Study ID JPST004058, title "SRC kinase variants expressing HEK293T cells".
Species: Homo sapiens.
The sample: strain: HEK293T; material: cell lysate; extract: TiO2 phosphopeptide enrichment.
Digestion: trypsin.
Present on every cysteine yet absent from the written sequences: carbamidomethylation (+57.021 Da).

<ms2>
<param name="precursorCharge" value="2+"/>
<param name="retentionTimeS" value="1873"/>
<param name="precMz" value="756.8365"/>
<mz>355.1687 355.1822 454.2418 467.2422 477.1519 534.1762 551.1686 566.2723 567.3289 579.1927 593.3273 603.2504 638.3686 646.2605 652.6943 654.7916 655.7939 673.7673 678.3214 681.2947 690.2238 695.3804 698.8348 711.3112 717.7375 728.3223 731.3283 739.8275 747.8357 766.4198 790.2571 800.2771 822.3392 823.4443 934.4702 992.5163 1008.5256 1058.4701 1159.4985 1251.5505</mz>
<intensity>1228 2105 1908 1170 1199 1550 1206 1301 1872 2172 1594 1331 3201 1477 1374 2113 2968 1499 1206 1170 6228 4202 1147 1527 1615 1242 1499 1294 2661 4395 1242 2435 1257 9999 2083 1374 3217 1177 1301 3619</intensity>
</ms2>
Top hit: GFGY[Phospho]GQGAGALVHAQ [0.99]
PTMs: phosphorylation on Y4
Chemical formula: C64H94N19O22P
Calculated monoisotopic mass: 1511.6558 Da
Explained intensity: 58%
Bond coverage: 11 of 14
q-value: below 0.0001
Protein match: Cysteine and glycine-rich protein 2 (CSRP2, Q16527)
Protein positions: 179-193
Order not fixed by the main ion series: G5-Q6, H13-Q15
Matched peaks: 355.1687 y3, 454.2418 y4, 567.3289 y5, 638.3686 y6, 654.7916 y13 2+, 690.2238 b6, 695.3804 y7, 728.3223 y14 2+, 747.8357 parent-H2O 2+, 766.4198 y8, 800.2771 b8-H2O, 823.4443 y9, 934.4702 y10-NH3, 1008.5256 y11, 1251.5505 y12